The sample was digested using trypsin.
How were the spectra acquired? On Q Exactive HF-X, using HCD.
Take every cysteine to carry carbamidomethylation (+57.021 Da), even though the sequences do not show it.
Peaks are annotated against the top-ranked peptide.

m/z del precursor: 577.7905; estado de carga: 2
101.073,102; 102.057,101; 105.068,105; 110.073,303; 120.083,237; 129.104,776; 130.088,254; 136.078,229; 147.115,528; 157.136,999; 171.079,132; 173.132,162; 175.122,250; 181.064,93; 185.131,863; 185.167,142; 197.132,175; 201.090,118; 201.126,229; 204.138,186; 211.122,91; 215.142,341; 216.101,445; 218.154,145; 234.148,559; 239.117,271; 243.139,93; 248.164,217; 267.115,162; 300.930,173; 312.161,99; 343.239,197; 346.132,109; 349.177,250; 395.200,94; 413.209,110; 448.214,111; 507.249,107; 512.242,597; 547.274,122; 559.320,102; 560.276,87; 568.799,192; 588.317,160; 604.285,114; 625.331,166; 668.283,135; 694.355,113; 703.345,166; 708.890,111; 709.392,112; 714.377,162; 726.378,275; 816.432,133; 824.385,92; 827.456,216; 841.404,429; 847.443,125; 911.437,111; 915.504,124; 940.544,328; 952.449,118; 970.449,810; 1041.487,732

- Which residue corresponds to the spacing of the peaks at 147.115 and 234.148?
  They sit 87.033 apart, and that matches serine (S) (residue mass 87.032).

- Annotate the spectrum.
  {"102.057": "E immonium", "129.104": "y1-H2O+", "130.088": "y1-NH3+", "136.078": "Y immonium", "147.115": "y1+", "157.136": "a2+", "185.131": "b2+", "197.132": "internal TI-H2O", "201.090": "internal AE", "215.142": "internal TI", "234.148": "y2+", "346.132": "internal EDT", "349.177": "y3+", "512.242": "y4+", "625.331": "y5+", "726.378": "y6+", "824.385": "y7-NH3+", "841.404": "y7+", "970.449": "y8+", "1041.487": "y9+"}

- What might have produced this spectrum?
  IAEDTIYDSK, 99%

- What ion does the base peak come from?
  m/z 157.136 = a2+; the first 2 residues (IA), charge 1+, minus CO.